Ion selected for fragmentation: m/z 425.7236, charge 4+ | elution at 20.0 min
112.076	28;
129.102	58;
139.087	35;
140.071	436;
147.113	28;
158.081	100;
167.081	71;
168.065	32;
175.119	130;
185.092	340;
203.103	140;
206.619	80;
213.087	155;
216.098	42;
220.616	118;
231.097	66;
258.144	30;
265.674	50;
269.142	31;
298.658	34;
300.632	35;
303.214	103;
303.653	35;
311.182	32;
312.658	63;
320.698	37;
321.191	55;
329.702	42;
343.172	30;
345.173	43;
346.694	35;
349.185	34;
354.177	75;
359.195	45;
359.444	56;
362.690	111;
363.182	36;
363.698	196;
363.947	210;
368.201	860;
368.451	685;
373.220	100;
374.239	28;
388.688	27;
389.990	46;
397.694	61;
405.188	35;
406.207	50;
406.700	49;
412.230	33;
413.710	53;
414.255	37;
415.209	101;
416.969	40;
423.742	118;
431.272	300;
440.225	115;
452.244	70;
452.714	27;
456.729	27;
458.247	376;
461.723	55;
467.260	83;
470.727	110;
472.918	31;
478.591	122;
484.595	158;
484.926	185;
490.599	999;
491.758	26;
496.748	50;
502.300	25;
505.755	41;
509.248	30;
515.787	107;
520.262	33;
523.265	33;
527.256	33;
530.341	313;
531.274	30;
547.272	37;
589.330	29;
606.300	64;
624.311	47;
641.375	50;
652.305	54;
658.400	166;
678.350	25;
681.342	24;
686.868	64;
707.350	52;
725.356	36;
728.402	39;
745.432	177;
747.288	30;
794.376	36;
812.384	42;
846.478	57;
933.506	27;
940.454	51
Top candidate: Q[+0.9840]TPGREPSTSQVQKR [99%]
Mods: deamidation on Q1 | Calculated mass: 1698.8649 Da | Matched intensity: 56% | From protein: Rho GTPase-activating protein 19 (ARHGAP19, Q14CB8) | Location: 403-417 | Taxon: Homo sapiens
Peak identities: 175.12 is y(1), 303.21 is y(2), 431.27 is y(3), 530.34 is y(4), 265.67 is y(4)(2+), 658.40 is y(5), 329.70 is y(5)(2+), 745.43 is y(6), 373.22 is y(6)(2+), 846.48 is y(7), 423.74 is y(7)(2+), 933.51 is y(8), 467.26 is y(8)(2+), 515.79 is y(9)(2+), 686.87 is y(12)(2+), 458.25 is y(12)(3+), 490.60 is y(13)(3+), 368.20 is y(13)(4+), 231.10 is b(2), 641.38 is y(5)-17, 321.19 is y(5)-17(2+), 728.40 is y(6)-17, 678.35 is y(12)-17(2+), 213.09 is b(2)-18, 523.27 is b(5)-18, 652.31 is b(6)-18, 203.10 is a(2), 311.18 is int PGR, 343.17 is int GRE, 412.23 is int TPGR, 440.23 is int PGRE, 624.31 is int PGREPS, 368.45 is y(13)(4+) iso1

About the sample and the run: The sample comes from Homo sapiens. The fragments were produced by HCD.